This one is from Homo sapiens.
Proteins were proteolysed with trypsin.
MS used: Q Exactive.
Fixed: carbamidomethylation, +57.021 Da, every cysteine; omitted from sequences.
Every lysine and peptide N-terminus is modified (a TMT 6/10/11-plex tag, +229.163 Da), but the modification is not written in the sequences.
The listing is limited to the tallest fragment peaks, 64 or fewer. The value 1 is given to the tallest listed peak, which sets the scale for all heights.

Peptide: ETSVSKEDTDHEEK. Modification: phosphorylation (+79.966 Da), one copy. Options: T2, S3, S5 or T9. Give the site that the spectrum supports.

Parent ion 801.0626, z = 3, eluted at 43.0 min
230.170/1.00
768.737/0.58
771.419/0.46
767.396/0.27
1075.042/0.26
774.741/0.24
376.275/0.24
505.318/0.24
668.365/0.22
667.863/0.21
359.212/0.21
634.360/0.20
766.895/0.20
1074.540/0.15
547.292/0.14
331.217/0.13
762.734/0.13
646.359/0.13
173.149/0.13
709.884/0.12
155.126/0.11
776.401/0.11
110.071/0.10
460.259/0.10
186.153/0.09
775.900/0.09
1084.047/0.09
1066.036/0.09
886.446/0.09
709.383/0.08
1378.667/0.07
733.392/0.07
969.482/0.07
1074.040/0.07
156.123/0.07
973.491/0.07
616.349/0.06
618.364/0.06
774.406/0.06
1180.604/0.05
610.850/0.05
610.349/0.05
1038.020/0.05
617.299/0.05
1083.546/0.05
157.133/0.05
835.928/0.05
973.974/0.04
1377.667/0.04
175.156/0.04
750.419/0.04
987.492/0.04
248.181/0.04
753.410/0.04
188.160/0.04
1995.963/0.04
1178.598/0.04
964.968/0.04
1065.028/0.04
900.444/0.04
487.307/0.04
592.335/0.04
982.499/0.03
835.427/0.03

With the modification on T9 there is a fit to b7²⁺ at 610.349, b8²⁺ at 667.863 and b5 at 733.392; with it on S5 there is not. Judged by b3 at 547.292, b4 at 646.359 and b8²⁺ at 667.863, the fit is to T9 and not to S3. b3 at 547.292, b4 at 646.359 and b8²⁺ at 667.863 can be matched with the modification on T9, but not with it on T2. The peptide is ETSVSKEDT(ph)DHEEK, with the modification on T9.

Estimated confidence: 0.99
Ion assignments: {"tag ion": 230.170, "y4": 771.419, "b10-H3PO4²⁺ isotope": 767.396, "y1": 376.275, "y2": 505.318, "b8²⁺ isotope": 668.365, "b8²⁺": 667.863, "b1": 359.212, "y3": 634.360, "b10-H3PO4²⁺": 766.895, "b3": 547.292, "a1": 331.217, "b4": 646.359, "b9-H3PO4²⁺ isotope": 709.884, "imm(H)": 110.071, "b2": 460.259, "y5": 886.446, "b9-H3PO4²⁺": 709.383, "b5": 733.392, "y6-H3PO4": 969.482, "y3-H2O": 616.349, "a4": 618.364, "b7²⁺ isotope": 610.850, "b7²⁺": 610.349, "b11-H3PO4²⁺ isotope": 835.928, "y4-H2O": 753.410, "y2-H2O": 487.307, "b11-H3PO4²⁺": 835.427}